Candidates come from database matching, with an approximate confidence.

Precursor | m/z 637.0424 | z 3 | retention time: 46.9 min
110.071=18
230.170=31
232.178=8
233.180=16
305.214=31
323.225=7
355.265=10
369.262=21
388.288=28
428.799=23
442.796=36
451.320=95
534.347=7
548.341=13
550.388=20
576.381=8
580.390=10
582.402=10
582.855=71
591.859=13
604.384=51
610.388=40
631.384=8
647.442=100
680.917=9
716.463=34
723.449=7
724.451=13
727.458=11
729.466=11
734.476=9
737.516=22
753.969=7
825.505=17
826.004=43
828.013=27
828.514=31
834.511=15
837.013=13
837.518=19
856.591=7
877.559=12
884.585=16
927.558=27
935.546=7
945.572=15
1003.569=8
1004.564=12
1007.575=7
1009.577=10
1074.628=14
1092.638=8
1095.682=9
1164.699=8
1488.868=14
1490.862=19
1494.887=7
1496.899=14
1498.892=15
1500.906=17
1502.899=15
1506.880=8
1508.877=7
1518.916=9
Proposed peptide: [TMTpro]-K[TMTpro]FPNS[Phospho]PVK[TMTpro] (almost certain, 99%)
Modified residues: a TMTpro tag on the N-terminus, a TMTpro tag on K1, phosphorylation on S5 and a TMTpro tag on K8 | Molecular formula: C67[13C]21H145N14[15N]6O23P | Monoisotopic mass: 1908.1056 Da | Mass error: -0.1 ppm | Intensity explained: 48% | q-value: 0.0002 | From protein: Terminal uridylyltransferase 4 (TUT4, Q5TAX3) | Position in protein: 100-107 | Precursor neutral mass: 1908.105 Da
Ions assigned: tag ion at 305.214, b1^2 at 369.262, b2^2 at 442.796, y1 at 451.320, b4^2 at 548.341, y2 at 550.388, b5-H3PO4^2 at 582.855, prec-H3PO4^3 at 604.384, b6-H3PO4^2 at 631.384, y3 at 647.442, b7-H3PO4^2 at 680.917, y4-H3PO4 at 716.463, b1 at 737.516, a2 at 856.591, b2 at 884.585, y6-H3PO4 at 927.558, y7-H3PO4 at 1074.628, b4 at 1095.682, b5-H3PO4 at 1164.699

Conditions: Sample from Homo sapiens. Recorded for this sample: strain: HEC-50B; material: cells; time: 12 days culture; extract: phosphopeptides (Fe-NTA enrichment); mixed conditions: wild type and MAPK14 knockout, 2D monolayer and 3D spheroid; fraction: 4. Protease: trypsin. Instrument: Orbitrap Exploris 480, HCD.